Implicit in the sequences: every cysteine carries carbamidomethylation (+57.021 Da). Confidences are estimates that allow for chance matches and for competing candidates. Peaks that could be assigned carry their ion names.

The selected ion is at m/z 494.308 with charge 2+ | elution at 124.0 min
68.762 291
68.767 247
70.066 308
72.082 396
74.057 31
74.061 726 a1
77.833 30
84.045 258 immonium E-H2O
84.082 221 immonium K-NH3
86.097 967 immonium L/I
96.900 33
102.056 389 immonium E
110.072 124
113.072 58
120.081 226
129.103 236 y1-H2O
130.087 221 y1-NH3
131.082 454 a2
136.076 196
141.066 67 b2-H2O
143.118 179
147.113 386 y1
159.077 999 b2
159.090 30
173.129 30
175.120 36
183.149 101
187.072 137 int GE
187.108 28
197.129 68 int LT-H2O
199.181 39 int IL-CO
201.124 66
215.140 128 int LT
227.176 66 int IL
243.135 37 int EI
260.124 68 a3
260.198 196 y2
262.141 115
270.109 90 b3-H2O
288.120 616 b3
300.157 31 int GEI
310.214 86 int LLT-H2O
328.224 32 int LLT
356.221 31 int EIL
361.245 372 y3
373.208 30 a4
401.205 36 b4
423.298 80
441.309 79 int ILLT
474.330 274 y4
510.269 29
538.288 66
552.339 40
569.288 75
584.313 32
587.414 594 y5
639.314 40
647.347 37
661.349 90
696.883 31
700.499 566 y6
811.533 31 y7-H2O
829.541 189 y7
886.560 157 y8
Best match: TGEILLTLK, high, 99%
Calculated monoisotopic mass: 986.6012 Da
Share of listed intensity explained: 74%
Backbone bonds with an ion: 8 of 8
Protein: Toll-like receptor 2 (Tlr2, Q9QUN7)
Position in protein: 405-413

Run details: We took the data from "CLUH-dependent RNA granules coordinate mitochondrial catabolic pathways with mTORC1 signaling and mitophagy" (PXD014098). The sample was obtained from Mus musculus. Sample conditions: material: primary hepatocytes; genotype: liver-specific Cluh knockout. Protease: trypsin. MS/MS on Q Exactive, fragmentation by HCD.